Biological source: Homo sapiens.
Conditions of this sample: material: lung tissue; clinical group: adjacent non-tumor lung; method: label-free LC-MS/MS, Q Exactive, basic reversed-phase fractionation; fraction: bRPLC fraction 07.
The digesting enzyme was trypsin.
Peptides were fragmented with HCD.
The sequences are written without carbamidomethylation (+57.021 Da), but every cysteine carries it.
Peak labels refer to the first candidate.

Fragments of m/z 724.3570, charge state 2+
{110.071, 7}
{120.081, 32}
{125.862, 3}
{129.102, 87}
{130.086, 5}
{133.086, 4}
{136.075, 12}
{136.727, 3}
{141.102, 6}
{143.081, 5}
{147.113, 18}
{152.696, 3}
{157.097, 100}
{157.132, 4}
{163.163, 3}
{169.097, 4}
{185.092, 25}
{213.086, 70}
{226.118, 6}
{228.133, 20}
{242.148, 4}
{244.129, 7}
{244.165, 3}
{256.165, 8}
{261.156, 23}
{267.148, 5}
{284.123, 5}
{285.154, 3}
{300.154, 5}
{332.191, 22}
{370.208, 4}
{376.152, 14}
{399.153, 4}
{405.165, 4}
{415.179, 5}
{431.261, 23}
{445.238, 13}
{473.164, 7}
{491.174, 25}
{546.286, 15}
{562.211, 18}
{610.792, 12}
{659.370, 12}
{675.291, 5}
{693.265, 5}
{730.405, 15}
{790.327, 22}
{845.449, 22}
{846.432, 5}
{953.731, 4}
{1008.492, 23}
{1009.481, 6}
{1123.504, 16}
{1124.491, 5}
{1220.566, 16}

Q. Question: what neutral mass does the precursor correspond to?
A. By the relation M = (m/z − 1.00728) × 2, M is 1446.699 Da.

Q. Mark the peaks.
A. b1 = 157.10 | a1 = 129.10 | PD internal = 213.09 | PD-CO internal = 185.09 | PDYD internal = 491.17 | y9 = 1008.49 | y2 = 261.16 | y4 = 431.26 | y3 = 332.19 | b2 = 228.13 | y1 = 147.11 | PDYDA internal = 562.21 | y11 = 1220.57 | y7 = 730.41 | y5 = 546.29 | PDY internal = 376.15 | imm. Y = 136.08 | y11 2+ = 610.79 | y6 = 659.37 | y2-NH3 = 244.13 | AP-CO internal = 141.10 | DAL internal = 300.15 | PDYDAL internal = 675.29 | DALD internal = 415.18 | y1-NH3 = 130.09 | APD internal = 284.12 | AP internal = 169.10 | VAN internal = 285.15

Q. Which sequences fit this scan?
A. [Carbamyl]-LAPDYDALDVANK, very high